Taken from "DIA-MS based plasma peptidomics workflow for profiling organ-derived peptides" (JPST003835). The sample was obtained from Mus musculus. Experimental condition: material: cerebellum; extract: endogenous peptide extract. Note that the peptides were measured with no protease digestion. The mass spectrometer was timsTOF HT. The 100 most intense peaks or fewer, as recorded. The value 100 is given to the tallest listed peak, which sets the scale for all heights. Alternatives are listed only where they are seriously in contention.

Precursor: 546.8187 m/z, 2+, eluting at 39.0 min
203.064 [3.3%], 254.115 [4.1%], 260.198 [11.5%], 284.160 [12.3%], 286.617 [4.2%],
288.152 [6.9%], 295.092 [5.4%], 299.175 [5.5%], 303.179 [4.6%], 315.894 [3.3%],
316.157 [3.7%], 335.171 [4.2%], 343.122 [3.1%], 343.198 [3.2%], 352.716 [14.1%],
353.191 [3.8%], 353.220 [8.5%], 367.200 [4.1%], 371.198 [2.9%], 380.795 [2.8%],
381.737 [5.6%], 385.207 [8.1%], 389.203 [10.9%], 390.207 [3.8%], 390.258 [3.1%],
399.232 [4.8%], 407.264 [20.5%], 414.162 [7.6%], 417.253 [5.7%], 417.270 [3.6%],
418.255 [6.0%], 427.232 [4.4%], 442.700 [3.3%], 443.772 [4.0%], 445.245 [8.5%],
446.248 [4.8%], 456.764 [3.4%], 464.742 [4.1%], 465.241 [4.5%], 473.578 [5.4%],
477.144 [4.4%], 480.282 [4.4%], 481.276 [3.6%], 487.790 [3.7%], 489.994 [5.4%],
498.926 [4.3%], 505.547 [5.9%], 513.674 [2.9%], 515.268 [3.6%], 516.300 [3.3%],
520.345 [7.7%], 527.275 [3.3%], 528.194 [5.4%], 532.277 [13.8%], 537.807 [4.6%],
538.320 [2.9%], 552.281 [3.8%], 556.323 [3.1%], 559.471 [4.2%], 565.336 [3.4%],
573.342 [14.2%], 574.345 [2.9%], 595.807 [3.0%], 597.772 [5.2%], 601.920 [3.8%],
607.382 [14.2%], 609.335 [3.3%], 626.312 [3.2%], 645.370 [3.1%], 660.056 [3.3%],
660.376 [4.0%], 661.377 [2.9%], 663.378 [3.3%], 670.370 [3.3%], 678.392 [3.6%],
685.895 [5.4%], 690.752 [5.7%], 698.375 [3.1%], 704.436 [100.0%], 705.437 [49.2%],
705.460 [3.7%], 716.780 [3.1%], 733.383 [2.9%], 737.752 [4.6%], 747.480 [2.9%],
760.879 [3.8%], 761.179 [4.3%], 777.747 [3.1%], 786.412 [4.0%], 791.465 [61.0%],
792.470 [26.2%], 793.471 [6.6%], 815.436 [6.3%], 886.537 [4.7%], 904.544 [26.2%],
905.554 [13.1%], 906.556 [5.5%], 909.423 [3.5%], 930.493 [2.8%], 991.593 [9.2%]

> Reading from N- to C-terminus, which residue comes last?
The residue is leucine or isoleucine (L/I).

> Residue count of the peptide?
Its length is 10 residues.

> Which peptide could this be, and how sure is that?
1) TSLSPSIFKL (99%)

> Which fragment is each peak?
y2 = 260.198, b3-H2O = 284.160, y6^2 = 352.716, y6^2 isotope = 353.220, b4-H2O = 371.198, internal-SLSP = 385.207, b4 = 389.203, b4 isotope = 390.207, y3 = 407.264, y8-H2O^2 = 443.772, internal-PSIF = 445.245, internal-PSIF isotope = 446.248, b9^2 = 481.276, y9-NH3^2 = 487.790, y4 = 520.345, parent-H2O^2 = 537.807, internal-PSIFK = 573.342, internal-PSIFK isotope = 574.345, y5 = 607.382, y6 = 704.436, y6 isotope = 705.437, y7 = 791.465, y7 isotope = 792.470, y7 2nd isotope = 793.471, b8-H2O = 815.436, y8-H2O = 886.537, y8 = 904.544, y8 isotope = 905.554, y8 2nd isotope = 906.556, y9 = 991.593

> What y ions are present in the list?
y2, y3, y4, y5, y6, y7, y8 and y9.